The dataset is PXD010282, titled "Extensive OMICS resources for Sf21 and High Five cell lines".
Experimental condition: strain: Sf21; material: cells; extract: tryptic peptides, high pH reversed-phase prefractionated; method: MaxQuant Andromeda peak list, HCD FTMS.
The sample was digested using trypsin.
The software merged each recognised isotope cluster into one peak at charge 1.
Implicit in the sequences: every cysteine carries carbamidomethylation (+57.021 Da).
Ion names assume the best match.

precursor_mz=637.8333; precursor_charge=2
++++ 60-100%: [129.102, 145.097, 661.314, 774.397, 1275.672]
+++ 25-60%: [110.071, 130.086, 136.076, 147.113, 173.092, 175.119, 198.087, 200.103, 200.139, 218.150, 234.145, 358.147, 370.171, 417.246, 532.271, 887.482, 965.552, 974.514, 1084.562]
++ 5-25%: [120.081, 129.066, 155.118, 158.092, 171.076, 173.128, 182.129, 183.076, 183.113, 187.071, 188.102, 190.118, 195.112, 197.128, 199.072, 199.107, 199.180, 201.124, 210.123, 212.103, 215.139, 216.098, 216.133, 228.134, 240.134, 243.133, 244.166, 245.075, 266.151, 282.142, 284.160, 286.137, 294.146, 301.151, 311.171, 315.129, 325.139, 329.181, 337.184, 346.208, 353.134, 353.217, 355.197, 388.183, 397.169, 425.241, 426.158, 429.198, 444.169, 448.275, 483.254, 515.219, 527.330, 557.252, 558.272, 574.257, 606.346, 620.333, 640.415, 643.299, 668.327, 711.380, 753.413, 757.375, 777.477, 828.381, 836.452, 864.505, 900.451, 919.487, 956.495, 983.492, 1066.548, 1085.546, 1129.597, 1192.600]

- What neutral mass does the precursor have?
  The value is 1273.652 Da, the product of (m/z − 1.00728) and 2.

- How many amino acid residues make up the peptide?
  It contains 12 residues.

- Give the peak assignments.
  147.113  y1
218.150  y2
346.208  y3
417.246  y4
532.271  y5
661.314  y6
774.397  y7
887.482  y8
974.514  y9
173.092  b2
301.151  b3
388.183  b4
129.102  y1-H2O
130.086  y1-NH3
200.139  y2-H2O
201.124  y2-NH3
329.181  y3-NH3
643.299  y6-H2O
757.375  y7-NH3
956.495  y9-H2O
1084.562  y10-H2O
1085.546  y10-NH3
370.171  b4-H2O
483.254  b5-H2O
145.097  a2
187.071  int. DA
188.102  int. QS-CO
198.087  int. QS-H2O
200.103  int. AQ
215.139  int. IE-CO
216.098  int. QS
243.133  int. IE
245.075  int. ED
315.129  int. DAQ
429.198  int. IEDA
444.169  int. EDAQ

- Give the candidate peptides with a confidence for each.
  TAQSIIEDAQAK
Assignment confidence: 99%

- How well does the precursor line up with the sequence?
  The m/z should be 637.8330 in theory, so the error is +0.5 ppm.